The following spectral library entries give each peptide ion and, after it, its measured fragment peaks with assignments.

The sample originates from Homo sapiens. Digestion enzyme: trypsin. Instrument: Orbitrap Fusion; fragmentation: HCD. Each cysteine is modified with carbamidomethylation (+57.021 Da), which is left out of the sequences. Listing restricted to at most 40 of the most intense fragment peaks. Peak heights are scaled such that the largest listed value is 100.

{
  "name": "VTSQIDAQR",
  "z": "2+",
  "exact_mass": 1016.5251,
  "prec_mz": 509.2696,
  "mz": [128.107,129.102,131.118,173.128,175.119,183.113,201.124,216.098,225.124,235.120,242.150,274.187,327.719,347.218,360.665,365.230,374.215,387.243,396.247,409.192,444.216,474.266,489.241,583.266,589.311,601.333,602.327,603.323,654.430,660.347,690.341,713.359,720.324,730.388,777.374,791.489,817.414,888.403,905.439,918.463],
  "intensity": [6,5,13,16,13,5,11,9,7,5,12,11,5,6,6,6,17,10,13,7,8,10,26,8,5,4,30,12,61,6,16,8,5,12,100,10,54,15,8,18],
  "annotation": ["","","","a2","y1","b2-H2O","b2","","","","","","","","","","y3","","","","","","y4","","","","y5","","","","","y6-NH3","","y6","","","y7","","","y8"]
}
Probability correct: 99%

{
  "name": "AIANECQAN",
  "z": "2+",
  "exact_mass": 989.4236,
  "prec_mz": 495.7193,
  "mz": [129.102,133.061,136.075,143.081,147.112,157.134,173.128,175.119,185.128,187.071,201.123,204.098,216.134,234.145,269.105,272.069,289.098,315.130,360.131,364.180,382.187,386.695,395.209,417.248,438.726,476.265,477.246,499.254,532.272,563.298,590.313,620.318,643.305,661.317,735.347,749.425,789.410,832.366,849.387,876.442],
  "intensity": [59,44,12,10,10,37,12,22,21,9,8,11,21,18,16,7,13,13,8,24,22,13,20,28,33,14,9,11,34,7,8,25,9,100,33,10,40,10,15,44],
  "annotation": ["","y1","","","","a2","","","b2","y2-NH3","","y2","","","","","","y3-NH3","","","","","","","","","","b5","","","","","","","","","","","",""]
}
Probability correct: 99%

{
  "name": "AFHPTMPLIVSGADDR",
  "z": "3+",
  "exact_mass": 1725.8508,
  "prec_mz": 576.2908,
  "mz": [120.080,136.075,159.113,163.071,173.129,175.089,175.119,187.108,201.123,202.082,203.085,233.128,259.103,260.087,261.122,277.114,290.145,356.171,389.181,481.242,488.252,533.236,557.269,566.291,620.263,660.390,670.357,679.380,685.313,706.356,719.328,722.384,750.411,754.285,821.455,851.422,895.451,908.486,938.407,950.491],
  "intensity": [15,19,71,38,23,21,23,32,28,17,21,16,23,19,21,25,27,18,100,17,40,26,21,22,65,20,16,21,35,20,40,52,24,20,21,59,38,25,17,46],
  "annotation": ["immonium F","","","","","","y1","","","","","","","","","","y2","b3","","","","y5","","","y6","","","","b6","","y7","","","","","","b8","","",""]
}
Probability correct: 99%

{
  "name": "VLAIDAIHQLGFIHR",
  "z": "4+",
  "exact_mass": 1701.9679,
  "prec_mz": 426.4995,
  "mz": [120.080,129.102,135.080,155.093,157.134,159.091,163.112,173.450,175.119,185.128,185.165,201.124,213.158,229.117,251.149,266.124,295.150,300.155,312.177,379.204,437.216,445.219,454.239,486.758,504.281,504.781,561.315,565.273,572.333,624.354,629.353,653.853,654.361,672.346,689.372,690.358,742.437,853.472,870.492,1007.553],
  "intensity": [10,7,18,5,61,11,100,7,23,10,38,7,10,9,7,14,6,15,11,6,11,5,7,12,21,21,5,11,6,8,43,10,12,41,19,66,43,14,51,27],
  "annotation": ["immonium F","","","","","","","","y1","","a2","","b2","","","","y2-NH3","internal AID","y2","","internal DAIH","","","","y8++","y8++ isotope","","","y4","","y5","y11++","y11++ isotope","","","","y6","y7-NH3","y7","y8"]
}
Probability correct: 99%